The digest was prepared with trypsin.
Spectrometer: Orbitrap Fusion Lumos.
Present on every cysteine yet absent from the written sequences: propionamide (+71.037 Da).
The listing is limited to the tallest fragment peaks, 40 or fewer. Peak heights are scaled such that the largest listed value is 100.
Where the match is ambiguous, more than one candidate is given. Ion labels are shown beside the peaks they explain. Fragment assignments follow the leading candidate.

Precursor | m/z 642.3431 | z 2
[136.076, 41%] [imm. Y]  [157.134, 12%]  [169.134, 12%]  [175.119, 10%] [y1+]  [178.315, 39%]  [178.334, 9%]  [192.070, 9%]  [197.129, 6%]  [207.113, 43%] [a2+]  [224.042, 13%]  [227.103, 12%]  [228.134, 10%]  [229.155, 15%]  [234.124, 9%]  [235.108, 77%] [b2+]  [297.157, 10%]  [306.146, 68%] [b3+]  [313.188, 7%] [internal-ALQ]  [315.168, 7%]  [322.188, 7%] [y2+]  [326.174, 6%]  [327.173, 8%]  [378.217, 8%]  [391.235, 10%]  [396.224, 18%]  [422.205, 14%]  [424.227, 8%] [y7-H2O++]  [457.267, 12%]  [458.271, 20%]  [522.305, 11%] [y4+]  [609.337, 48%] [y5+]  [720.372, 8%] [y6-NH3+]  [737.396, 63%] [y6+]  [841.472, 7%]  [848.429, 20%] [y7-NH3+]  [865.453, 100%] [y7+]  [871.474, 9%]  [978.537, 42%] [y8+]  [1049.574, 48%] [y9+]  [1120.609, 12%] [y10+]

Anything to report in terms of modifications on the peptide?
No modifications to list.

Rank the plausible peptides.
YAALQQSSLFR
Conf.: 0.99

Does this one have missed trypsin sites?
None were missed.

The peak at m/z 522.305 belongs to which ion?
At m/z 522.305: y4+, corresponding to the last 4 residues (SLFR), charge 1+.

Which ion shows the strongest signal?
The ion y7+ gives the peak at m/z 865.453; it corresponds to the last 7 residues (QQSSLFR), charge 1+.

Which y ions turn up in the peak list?
y1, y2, y4, y5, y6, y7, y8, y9 and y10.